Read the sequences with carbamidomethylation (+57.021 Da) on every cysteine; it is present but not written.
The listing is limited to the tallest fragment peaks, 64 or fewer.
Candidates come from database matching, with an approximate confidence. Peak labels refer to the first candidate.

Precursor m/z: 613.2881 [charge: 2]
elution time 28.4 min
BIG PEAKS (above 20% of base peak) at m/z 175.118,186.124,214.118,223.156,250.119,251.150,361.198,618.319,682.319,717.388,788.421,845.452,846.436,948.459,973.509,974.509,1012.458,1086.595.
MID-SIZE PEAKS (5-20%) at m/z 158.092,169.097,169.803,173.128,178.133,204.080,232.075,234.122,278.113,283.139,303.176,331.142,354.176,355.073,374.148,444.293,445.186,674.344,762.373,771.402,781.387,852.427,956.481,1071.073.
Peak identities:
  175.118 y_1
  682.319 y_6
  781.387 y_7
  852.427 y_8
  1012.458 y_9
  214.118 b_2
  374.148 b_3
  445.186 b_4
  158.092 y_1-NH3
  618.319 y_6-CH4SO
  717.388 y_7-CH4SO
  788.421 y_8-CH4SO
  948.459 y_9-CH4SO
  186.124 a_2
  331.142 internal VCA
Hits:
1) NVCAVGTTTM(ox)R (firm, 99%)
PTMs: oxidation on M10
Elemental formula: C47H84N16O18S2
Precursor mass error: +2.1 ppm
Matched intensity: 44%
Bonds covered: 5 of 10
Residues the ladder does not order: N1-V2, G6-M10

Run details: enzyme=trypsin. The instrument in this experiment was Q Exactive.